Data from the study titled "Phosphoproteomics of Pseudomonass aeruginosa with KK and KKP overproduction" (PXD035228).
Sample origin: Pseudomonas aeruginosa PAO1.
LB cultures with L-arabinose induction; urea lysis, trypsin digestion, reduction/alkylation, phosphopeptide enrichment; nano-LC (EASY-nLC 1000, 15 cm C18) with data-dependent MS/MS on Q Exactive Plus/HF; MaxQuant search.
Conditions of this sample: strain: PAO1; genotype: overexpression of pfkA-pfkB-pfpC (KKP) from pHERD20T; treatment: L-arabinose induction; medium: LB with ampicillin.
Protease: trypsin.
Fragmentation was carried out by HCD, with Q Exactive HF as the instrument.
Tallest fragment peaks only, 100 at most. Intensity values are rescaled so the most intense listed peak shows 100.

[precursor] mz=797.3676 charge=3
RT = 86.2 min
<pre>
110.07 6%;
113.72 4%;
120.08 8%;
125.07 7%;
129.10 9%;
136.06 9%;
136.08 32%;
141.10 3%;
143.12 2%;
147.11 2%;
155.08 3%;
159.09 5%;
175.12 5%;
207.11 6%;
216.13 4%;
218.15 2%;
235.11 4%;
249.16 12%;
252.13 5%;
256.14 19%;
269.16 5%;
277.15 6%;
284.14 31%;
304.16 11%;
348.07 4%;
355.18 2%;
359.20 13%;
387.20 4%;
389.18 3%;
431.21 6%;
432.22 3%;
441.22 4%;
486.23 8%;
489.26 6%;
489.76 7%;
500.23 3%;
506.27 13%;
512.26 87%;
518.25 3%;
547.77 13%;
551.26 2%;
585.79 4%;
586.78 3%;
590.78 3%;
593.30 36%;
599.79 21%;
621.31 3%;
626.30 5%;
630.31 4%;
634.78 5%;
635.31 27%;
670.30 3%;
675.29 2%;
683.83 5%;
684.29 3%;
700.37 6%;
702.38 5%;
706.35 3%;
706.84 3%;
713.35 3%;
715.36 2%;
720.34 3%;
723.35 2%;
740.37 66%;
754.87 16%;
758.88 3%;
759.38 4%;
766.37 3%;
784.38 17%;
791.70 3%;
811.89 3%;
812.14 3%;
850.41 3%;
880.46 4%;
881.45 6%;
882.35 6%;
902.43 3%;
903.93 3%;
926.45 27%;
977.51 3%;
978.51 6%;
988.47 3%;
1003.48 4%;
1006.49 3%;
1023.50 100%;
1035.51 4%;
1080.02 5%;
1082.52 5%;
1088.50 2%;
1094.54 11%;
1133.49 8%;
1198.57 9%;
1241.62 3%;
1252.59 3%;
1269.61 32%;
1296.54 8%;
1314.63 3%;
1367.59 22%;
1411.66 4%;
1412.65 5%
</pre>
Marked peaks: 175.12 [y1 +R], 359.20 [y3 +PS], 506.27 [y4 +F], 593.30 [y5 +S], 740.37 [y6 +F], 926.45 [y7 +W], 1023.50 [y8 +P], 512.26 [y8^2], 1094.54 [y9 +A], 547.77 [y9^2], 1314.63 [y11 +GY], 706.35 [y12^2 +P], 754.87 [y13^2 +P], 216.13 [b2 +SK], 630.31 [b6], 882.35 [b8 +T[Phospho]A], 1133.49 [b11 +PPG], 1296.54 [b12 +Y], 1367.59 [b13 +A], 684.29 [b13^2], 723.35 [y6-NH3], 1006.49 [y8-NH3], 713.35 [b7-H3PO4], 784.38 [b8-H3PO4], 441.22 [b9-H3PO4^2], 1035.51 [b11-H3PO4], 518.25 [b11-H3PO4^2], 1198.57 [b12-H3PO4], 599.79 [b12-H3PO4^2], 1269.61 [b13-H3PO4], 635.31 [b13-H3PO4^2], 675.29 [b13-H2O^2], 683.83 [b14-H3PO4^2], 850.41 [b16-H3PO4^2], 155.08 [int. PG], 207.11 [int. YA-CO], 235.11 [int. YA], 252.13 [int. PPG], 256.14 [int. PW-CO], 284.14 [int. PW], 355.18 [int. APW], 389.18 [int. PGYA], 431.21 [int. PWF], 486.23 [int. PPGYA], 120.08 [imm(F)], 136.08 [imm(Y)], 159.09 [imm(W)]
Match: SKEGLDT[Phospho]APPGYAPWFSFPSR (almost certain, 98%)
Formula: C108H153N26O34P
Calculated monoisotopic mass: 2389.0780 Da
Explained intensity: 76%
Protein: Bis(5'-nucleosyl)-tetraphosphatase, symmetrical (apaH, Q9I5U7)
Order not fixed by the main ion series: S1-K2, E3-D6, T7-A8, P19-S20